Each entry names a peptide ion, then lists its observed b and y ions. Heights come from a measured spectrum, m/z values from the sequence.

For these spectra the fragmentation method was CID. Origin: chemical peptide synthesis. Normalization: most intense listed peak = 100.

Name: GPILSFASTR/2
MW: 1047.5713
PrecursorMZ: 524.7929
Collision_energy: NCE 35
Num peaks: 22
155.08 3 b2
175.12 1 y1
268.17 18 b3
276.17 4 y2
291.16 1 y5 2+
334.67 1 y6 2+
363.20 17 y3
381.25 22 b4
391.21 1 y7 2+
434.24 23 y4
447.76 2 y8 2+
468.28 17 b5
496.28 3 y9 2+
581.30 38 y5
615.35 8 b6
668.34 100 y6
686.39 8 b7
773.42 2 b8
781.42 52 y7
874.47 1 b9
894.50 8 y8
991.56 1 y9

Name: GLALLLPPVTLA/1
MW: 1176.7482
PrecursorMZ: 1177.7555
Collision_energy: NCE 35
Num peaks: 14
403.26 1 y4
468.32 3 b5
500.31 2 y5
581.40 9 b6
597.36 100 y6
678.45 2 b7
710.44 7 y7
775.51 1 b8
823.53 1 y8
874.58 23 b9
936.61 3 y9
975.62 32 b10
1007.65 1 y10
1088.71 30 b11

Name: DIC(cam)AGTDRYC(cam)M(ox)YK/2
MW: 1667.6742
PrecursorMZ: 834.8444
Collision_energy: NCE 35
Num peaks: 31
310.18 7 y2
389.15 10 b3
445.20 2 b8 2+
457.21 4 y3
460.19 3 b4
468.71 1 y6 2+
517.21 3 b5
526.22 1 y7 2+
526.73 1 b9 2+
576.74 3 y8 2+
605.26 2 y9 2+
617.24 7 y4
618.26 5 b6
640.77 6 y10 2+
680.26 10 b11 2+
720.79 39 y11 2+
733.28 7 b7
761.79 4 b12 2+
777.33 100 y12 2+
780.31 12 y5
889.38 8 b8
936.41 37 y6
1051.43 5 y7
1052.45 15 b9
1152.48 6 y8
1209.50 14 y9
1212.48 15 b10
1280.54 11 y10
1359.51 14 b11
1440.57 3 y11
1522.58 9 b12

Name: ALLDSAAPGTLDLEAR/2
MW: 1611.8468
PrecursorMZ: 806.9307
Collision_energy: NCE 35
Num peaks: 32
246.16 1 y2
298.21 1 b3
375.20 2 y3
413.24 3 b4
486.26 1 y9 2+
488.28 1 y4
500.27 2 b5
557.30 1 y11 2+
571.31 9 b6
600.81 1 y12 2+
603.31 3 y5
642.35 37 b7
658.33 1 y13 2+
714.87 4 y14 2+
716.39 3 y6
739.40 2 b8
771.41 1 y15 2+
796.42 1 b9
817.44 1 y7
874.46 4 y8
897.47 2 b10
971.52 100 y9
1010.55 2 b11
1042.55 24 y10
1113.59 5 y11
1125.58 1 b12
1200.62 4 y12
1238.66 2 b13
1315.65 3 y13
1367.71 1 b14
1428.73 1 y14
1438.74 1 b15

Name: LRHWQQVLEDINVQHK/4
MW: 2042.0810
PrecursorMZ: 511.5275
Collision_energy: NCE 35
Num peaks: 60
147.11 1 y1
171.10 1 y4 3+
198.45 1 b4 3+
204.13 1 b3 2+
206.62 1 y3 2+
209.12 1 y5 3+
241.13 1 b5 3+
256.15 1 y4 2+
270.19 3 b2
284.17 3 y2
285.16 1 y7 3+
297.17 2 b4 2+
313.17 5 y5 2+
328.17 1 y8 3+
354.54 1 b8 3+
361.20 14 b5 2+
365.86 1 y9 3+
369.72 23 y6 2+
398.89 1 y10 3+
407.25 7 b3
412.23 6 y3
425.23 16 b6 2+
427.23 3 y7 2+
435.89 2 b10 3+
441.57 2 y11 3+
473.59 1 b11 3+
474.76 15 b7 2+
484.26 2 y12 3+
491.75 4 y8 2+
511.60 1 b12 3+
531.30 9 b8 2+
544.63 1 b13 3+
546.29 5 y13 3+
548.29 10 y9 2+
587.31 2 b14 3+
593.33 4 b4
595.83 14 b9 2+
597.83 8 y10 2+
625.34 21 y5
653.34 100 b10 2+
661.86 8 y11 2+
709.88 7 b11 2+
721.39 4 b5
725.89 1 y12 2+
738.43 1 y6
766.90 10 b12 2+
816.44 1 b13 2+
849.45 2 b6
853.45 2 y7
880.47 1 b14 2+
887.46 1 y14 2+
948.52 2 b7
965.51 1 y15 2+
982.50 1 y8
1061.60 1 b8
1095.58 1 y9
1190.64 1 b9
1194.65 1 y10
1305.67 1 b10
1418.75 1 b11

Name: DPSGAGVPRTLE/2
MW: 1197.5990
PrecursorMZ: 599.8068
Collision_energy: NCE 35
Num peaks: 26
213.09 2 b2
261.14 1 y2
300.12 4 b3
357.14 4 b4
362.19 1 y3
419.21 1 b9 2+
421.74 1 y8 2+
428.18 27 b5
450.25 1 y9 2+
485.20 12 b6
493.77 3 y10 2+
518.29 2 y4
526.28 15 b11 2+
542.29 6 y11 2+
584.27 65 b7
615.35 100 y5
681.32 1 b8
714.41 8 y6
771.44 41 y7
837.42 1 b9
842.47 8 y8
899.49 11 y9
938.47 1 b10
986.53 4 y10
1051.55 4 b11
1083.58 1 y11

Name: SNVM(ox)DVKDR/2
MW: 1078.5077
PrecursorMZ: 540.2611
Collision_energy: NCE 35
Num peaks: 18
175.12 32 y1
202.08 51 b2
259.16 2 y4 2+
290.15 32 y2
301.15 25 b3
390.19 14 y6 2+
418.24 38 y3
439.72 100 y7 2+
448.19 15 b4
453.21 3 b8 2+
496.75 16 y8 2+
517.31 52 y4
563.21 17 b5
632.34 58 y5
662.28 18 b6
779.37 68 y6
878.44 32 y7
905.40 41 b8

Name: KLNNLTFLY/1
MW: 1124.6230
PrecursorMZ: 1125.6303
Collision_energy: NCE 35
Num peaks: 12
356.23 1 b3
442.23 1 y3
470.27 3 b4
543.28 1 y4
583.36 13 b5
656.37 2 y5
684.40 11 b6
770.41 2 y6
831.47 36 b7
884.45 1 y7
944.56 100 b8
997.54 1 y8

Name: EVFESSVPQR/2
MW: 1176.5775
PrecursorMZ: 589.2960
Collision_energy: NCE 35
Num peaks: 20
175.12 1 y1
229.12 3 b2
303.18 1 y2
337.19 1 y6 2+
376.19 2 b3
400.23 100 y3
475.24 8 y8 2+
499.30 10 y4
505.23 4 b4
524.77 1 y9 2+
586.33 1 y5
592.26 1 b5
673.36 23 y6
679.29 3 b6
778.36 11 b7
802.41 8 y7
875.41 1 b8
949.47 12 y8
1003.47 1 b9
1048.54 1 y9

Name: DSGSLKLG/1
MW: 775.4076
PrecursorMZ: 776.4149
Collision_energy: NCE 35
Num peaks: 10
260.09 1 b3
317.22 8 y3
347.12 3 b4
430.30 3 y4
460.20 22 b5
517.33 1 y5
574.36 3 y6
588.30 14 b6
661.39 28 y7
701.38 100 b7

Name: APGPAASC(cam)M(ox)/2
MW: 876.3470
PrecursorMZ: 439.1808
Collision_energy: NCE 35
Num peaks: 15
166.05 36 y1
169.10 4 b2
226.12 6 b3
323.17 3 b4
326.08 24 y2
394.21 28 b5
413.12 88 y3
465.25 100 b6
484.15 27 y4
552.28 27 b7
555.19 2 y5
652.24 2 y6
709.26 3 y7
712.31 50 b8
806.32 1 y8

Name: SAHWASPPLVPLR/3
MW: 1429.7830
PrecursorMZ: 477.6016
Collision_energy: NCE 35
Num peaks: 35
159.08 1 b2
175.12 1 y1
193.13 4 y3 2+
241.61 1 b4 2+
242.67 3 y4 2+
277.13 1 b5 2+
288.20 1 y2
296.14 1 b3
299.21 1 y5 2+
320.65 1 b6 2+
347.73 8 y6 2+
369.17 36 b7 2+
385.26 55 y3
396.26 100 y7 2+
417.70 33 b8 2+
439.78 4 y8 2+
482.21 1 b4
484.32 21 y4
523.77 74 b10 2+
553.25 3 b5
568.33 1 y10 2+
572.30 1 b11 2+
597.41 15 y5
628.84 1 b12 2+
636.86 1 y11 2+
640.28 36 b6
672.38 1 y12 2+
694.46 31 y6
737.34 2 b7
791.51 1 y7
834.39 1 b8
878.55 1 y8
947.47 7 b9
949.58 1 y9
1046.54 2 b10

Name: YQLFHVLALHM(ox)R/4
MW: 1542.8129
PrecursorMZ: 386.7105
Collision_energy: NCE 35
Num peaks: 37
175.12 1 y1
191.44 1 y4 3+
215.12 1 y5 3+
230.11 2 y3 2+
285.83 1 y7 3+
286.65 2 y4 2+
292.13 15 b2
322.15 5 y2
322.17 5 y5 2+
331.52 15 y8 3+
345.17 5 b5 2+
378.71 56 y6 2+
380.54 13 y9 3+
394.71 1 b6 2+
405.21 2 b3
408.23 2 b10 3+
418.24 100 y10 3+
428.25 16 y7 2+
451.25 2 b7 2+
457.24 2 b11 3+
459.21 2 y3
460.92 11 y11 3+
486.77 1 b8 2+
496.78 11 y8 2+
543.31 1 b9 2+
552.28 1 b4
570.31 3 y9 2+
572.30 1 y4
626.85 1 y10 2+
643.33 1 y5
689.34 1 b5
690.88 1 y11 2+
756.42 1 y6
788.41 1 b6
855.49 1 y7
901.49 1 b7
972.53 1 b8

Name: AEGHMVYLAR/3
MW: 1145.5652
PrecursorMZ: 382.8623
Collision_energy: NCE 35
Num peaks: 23
123.58 1 y2 2+
175.12 4 y1
180.12 7 y3 2+
201.09 63 b2
246.16 53 y2
258.11 1 b3
263.61 4 b5 2+
311.19 4 y5 2+
313.14 18 b6 2+
359.24 87 y3
376.71 1 y6 2+
394.67 13 b7 2+
395.17 22 b4
445.24 3 y7 2+
486.73 1 b9 2+
522.30 100 y4
526.21 7 b5
621.37 14 y5
625.28 25 b6
752.41 14 y6
788.34 10 b7
889.47 1 y7
901.42 1 b8